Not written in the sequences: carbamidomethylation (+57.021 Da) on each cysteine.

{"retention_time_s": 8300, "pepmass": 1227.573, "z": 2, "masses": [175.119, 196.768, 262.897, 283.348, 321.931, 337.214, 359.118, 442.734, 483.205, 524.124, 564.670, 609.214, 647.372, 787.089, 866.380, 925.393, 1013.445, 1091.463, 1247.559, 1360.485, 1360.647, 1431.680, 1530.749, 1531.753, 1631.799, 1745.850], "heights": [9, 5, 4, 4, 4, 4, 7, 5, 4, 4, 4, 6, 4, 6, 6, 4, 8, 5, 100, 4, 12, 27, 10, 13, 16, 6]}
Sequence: YSNEDTLTVAIPHFWENFDR (90%)
Formula: C112H156N28O35
Calculated mass: 2453.1288 Da
Matched intensity: 76%
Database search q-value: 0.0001
Neutral mass: 2453.131 Da
Order taken from the database: Y1-D5, T6-L7, P12-H13, W15-D19
Annotated peaks: 175.119 (y1), 866.380 (y6), 1013.445 (y7), 1247.559 (y9), 1360.647 (y10), 1431.680 (y11), 1530.749 (y12), 1631.799 (y13), 609.214 (b5), 359.118 (internal-NED), 1531.753 (y12 13C)

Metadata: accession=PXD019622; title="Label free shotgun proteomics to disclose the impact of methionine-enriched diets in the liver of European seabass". Source species: Dicentrarchus labrax. Experimental condition: material: liver; time: 85 days of feeding. Proteolysis: trypsin. Instrument = Q Exactive.